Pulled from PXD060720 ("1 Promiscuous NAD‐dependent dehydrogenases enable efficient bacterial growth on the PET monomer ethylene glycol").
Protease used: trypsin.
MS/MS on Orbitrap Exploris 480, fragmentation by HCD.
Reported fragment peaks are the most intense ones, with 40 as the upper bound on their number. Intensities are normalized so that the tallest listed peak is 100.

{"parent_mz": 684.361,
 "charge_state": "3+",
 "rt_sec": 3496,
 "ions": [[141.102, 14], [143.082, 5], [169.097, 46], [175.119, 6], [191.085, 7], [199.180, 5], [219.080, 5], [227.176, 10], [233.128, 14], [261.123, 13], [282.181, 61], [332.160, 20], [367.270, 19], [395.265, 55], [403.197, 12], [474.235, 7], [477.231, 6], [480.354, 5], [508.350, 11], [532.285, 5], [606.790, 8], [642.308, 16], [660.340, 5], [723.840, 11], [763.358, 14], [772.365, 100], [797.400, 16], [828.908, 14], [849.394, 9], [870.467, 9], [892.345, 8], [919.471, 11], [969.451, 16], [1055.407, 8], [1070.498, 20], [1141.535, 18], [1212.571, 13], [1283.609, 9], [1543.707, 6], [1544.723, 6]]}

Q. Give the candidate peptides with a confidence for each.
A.
* PAILIPYAAATGDHQTANAR 0.99

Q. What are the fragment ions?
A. [(175.119, "y1"), (532.285, "y5"), (660.340, "y6"), (797.400, "y7"), (969.451, "y9"), (1070.498, "y10"), (1141.535, "y11"), (1212.571, "y12"), (606.790, "y12²⁺"), (1283.609, "y13"), (642.308, "y13²⁺"), (723.840, "y14²⁺"), (772.365, "y15²⁺"), (828.908, "y16²⁺"), (169.097, "b2"), (282.181, "b3"), (395.265, "b4"), (508.350, "b5"), (763.358, "y15-H2O²⁺"), (141.102, "a2"), (367.270, "a4"), (480.354, "a5"), (143.082, "AA internal"), (199.180, "IL-CO internal"), (227.176, "IL internal"), (233.128, "PY-CO internal"), (261.123, "PY internal"), (332.160, "PYA internal"), (403.197, "PYAA internal"), (474.235, "PYAAA internal")]

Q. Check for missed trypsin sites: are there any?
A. Missed cleavages: none.

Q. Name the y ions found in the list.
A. y1, y5, y6, y7, y9, y10, y11, y12, y13, y14, y15 and y16.

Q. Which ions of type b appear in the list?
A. b2, b3, b4 and b5.

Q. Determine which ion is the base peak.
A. mz=772.365; ion=y15²⁺; description=the last 15 residues (PYAAATGDHQTANAR), charge 2+